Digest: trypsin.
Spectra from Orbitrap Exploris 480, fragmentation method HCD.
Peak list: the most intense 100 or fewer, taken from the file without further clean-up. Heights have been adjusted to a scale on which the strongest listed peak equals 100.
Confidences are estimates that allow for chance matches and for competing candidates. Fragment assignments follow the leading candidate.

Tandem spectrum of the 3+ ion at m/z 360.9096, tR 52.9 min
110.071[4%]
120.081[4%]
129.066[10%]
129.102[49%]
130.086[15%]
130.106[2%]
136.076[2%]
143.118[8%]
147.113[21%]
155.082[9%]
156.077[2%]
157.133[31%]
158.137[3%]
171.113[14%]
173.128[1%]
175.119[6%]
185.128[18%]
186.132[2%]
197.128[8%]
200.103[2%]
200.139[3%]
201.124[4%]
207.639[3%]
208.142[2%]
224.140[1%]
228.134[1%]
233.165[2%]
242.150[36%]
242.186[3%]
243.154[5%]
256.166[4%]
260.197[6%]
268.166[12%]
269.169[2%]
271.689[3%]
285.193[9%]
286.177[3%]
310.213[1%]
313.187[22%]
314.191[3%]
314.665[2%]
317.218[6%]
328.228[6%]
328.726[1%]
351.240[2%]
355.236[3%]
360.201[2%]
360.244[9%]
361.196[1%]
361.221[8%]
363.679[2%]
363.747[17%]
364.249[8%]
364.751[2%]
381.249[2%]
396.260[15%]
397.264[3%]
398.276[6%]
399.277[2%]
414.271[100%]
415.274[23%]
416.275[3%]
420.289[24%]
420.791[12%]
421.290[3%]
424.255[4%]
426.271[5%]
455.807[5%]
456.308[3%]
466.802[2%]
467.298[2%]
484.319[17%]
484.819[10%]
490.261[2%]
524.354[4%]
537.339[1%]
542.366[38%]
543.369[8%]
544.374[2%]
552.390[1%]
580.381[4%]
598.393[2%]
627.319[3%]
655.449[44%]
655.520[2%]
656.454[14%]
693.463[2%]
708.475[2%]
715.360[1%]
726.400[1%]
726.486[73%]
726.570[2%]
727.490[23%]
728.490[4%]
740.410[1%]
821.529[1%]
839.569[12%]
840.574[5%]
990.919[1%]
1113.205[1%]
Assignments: 414.271 (y4) | 726.486 (y7) | 129.102 (y1-H2O) | 655.449 (y6) | 542.366 (y5) | 242.150 (b3) | 157.133 (internal AL-CO) | 420.289 (y8++) | 727.490 (y7 13C) | 415.274 (y4 13C) | 313.187 (internal GALA) | 147.113 (y1) | 185.128 (internal AL) | 363.747 (y7++) | 484.319 (y10++) | 396.260 (y4-H2O) | 130.086 (y1-NH3) | 656.454 (y6 13C) | 171.113 (b2) | 268.166 (internal PGL) | 839.569 (y8) | 420.791 (y8++ 13C) | 129.066 (internal GA) | 484.819 (y10++ 13C) | 155.082 (internal PG) | 143.118 (a2) | 364.249 (y7++ 13C) | 543.369 (y5 13C) | 317.218 (y3) | 260.197 (y2) | 328.228 (y6++) | 398.276 (a5) | 243.154 (b3 13C) | 840.574 (y8 13C) | 426.271 (b5) | 455.807 (y9++) | 256.166 (internal ALA) | 728.490 (y7 13C2) | 207.639 (y4++) | 456.308 (y9++ 13C) | 242.186 (y2-H2O) | 314.191 (internal GALA 13C) | 397.264 (y4-H2O 13C) | 271.689 (y5++) | 355.236 (b4) | 421.290 (y8++ 13C2) | 158.137 (internal AL-CO 13C) | 416.275 (y4 13C2) | 186.132 (internal AL 13C) | 364.751 (y7++ 13C2) | 269.169 (internal PGL 13C) | 544.374 (y5 13C2) | 130.106 (y1-H2O 13C) | 399.277 (a5 13C) | 208.142 (y4++ 13C) | 224.140 (b3-H2O) | 821.529 (b9)
Candidate peptides:
#1 LGALAIKPGLK: 0.99
PTMs: none; Molecular formula: C51H93N13O12; Theoretical neutral mass: 1079.7067 Da; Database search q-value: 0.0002; Precursor neutral mass: 1079.707 Da